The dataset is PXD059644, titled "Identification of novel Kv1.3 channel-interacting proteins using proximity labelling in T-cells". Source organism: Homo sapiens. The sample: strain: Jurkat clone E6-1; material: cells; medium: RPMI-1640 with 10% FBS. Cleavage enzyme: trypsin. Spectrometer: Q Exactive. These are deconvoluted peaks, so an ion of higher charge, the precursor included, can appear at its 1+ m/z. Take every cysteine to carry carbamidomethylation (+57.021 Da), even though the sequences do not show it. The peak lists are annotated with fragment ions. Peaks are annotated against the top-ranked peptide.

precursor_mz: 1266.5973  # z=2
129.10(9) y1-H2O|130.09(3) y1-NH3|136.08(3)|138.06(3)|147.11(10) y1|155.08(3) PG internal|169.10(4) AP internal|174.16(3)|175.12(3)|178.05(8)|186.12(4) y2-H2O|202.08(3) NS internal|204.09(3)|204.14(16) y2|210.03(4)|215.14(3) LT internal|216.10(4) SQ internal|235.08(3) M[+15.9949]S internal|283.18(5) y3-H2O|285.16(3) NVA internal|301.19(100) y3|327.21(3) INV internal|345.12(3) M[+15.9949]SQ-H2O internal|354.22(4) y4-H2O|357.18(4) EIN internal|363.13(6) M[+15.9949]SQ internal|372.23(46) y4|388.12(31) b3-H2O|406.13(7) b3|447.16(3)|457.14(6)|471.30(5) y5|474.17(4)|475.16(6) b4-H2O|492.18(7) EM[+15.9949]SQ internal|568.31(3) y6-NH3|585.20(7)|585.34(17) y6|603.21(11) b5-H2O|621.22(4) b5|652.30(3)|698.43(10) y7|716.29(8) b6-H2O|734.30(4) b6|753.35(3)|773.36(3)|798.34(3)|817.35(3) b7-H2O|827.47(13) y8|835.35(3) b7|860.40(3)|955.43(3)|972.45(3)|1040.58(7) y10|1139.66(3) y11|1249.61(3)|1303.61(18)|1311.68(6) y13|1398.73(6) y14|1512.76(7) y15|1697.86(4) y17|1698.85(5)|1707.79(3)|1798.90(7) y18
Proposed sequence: EEM[+15.9949]SQLTGQNSGDVNVEINVAPGK [high]
PTMs: oxidation on M3 | Formula: C103H170N30O42S | Matched intensity: 81% | Organism: Homo sapiens | Observed mass: 2531.180 Da